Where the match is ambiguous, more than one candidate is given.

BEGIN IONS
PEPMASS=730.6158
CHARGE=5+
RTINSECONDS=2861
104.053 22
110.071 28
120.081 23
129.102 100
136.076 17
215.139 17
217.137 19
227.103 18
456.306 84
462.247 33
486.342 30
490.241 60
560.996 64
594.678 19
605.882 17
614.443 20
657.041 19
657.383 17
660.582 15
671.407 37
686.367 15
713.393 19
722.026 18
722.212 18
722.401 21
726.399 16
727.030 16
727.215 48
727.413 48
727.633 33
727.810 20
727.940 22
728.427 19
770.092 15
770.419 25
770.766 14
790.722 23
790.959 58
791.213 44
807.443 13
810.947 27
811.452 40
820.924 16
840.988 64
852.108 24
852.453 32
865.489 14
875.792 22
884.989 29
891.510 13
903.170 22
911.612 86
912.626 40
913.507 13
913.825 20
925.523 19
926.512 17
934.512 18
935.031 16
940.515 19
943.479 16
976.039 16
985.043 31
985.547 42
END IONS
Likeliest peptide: (pyro)-QVAAHPDAVALIVRSEKVTPEIMDALPSLKLVVR, strong, 90%
Chemical formula: C164H278N44O47S; Calculated monoisotopic mass: 3648.0437 Da; Backbone bonds with an ion: 13 of 33; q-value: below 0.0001; Observed mass: 3648.043 Da
Peaks accounted for: 911.612: y_8, 456.306: y_8^2, 560.996: y_15^3, 840.988: y_15^2, 490.241: b_5, 727.413: precursor-NH3^5 13C, 727.215: precursor-NH3^5, 985.547: b_19^2 13C, 671.407: y_12^2, 462.247: a_5, 985.043: b_19^2, 486.342: y_4, 884.989: b_17^2, 110.071: imm H, 852.108: b_24^3, 104.053: imm M, 875.792: b_25^3, 727.940: y_13^2, 614.443: y_5, 594.678: y_16^3, 925.523: b_18-H2O^2, 657.041: b_19^3, 934.512: b_18^2, 227.103: internal-PE, 605.882: y_11^2, 943.479: b_10, 976.039: b_19-H2O^2, 770.092: b_22^3, 891.510: y_16^2, 913.507: b_26^3

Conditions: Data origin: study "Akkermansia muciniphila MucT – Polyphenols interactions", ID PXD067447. The material is from Akkermansia muciniphila ATCC BAA-835. Recorded for this sample: strain: MucT (ATCC BAA-835); material: cells; medium: basal medium; treatment: vehicle control; time: 21 h. Digestion enzyme: trypsin. Setup: Orbitrap Exploris 480, HCD.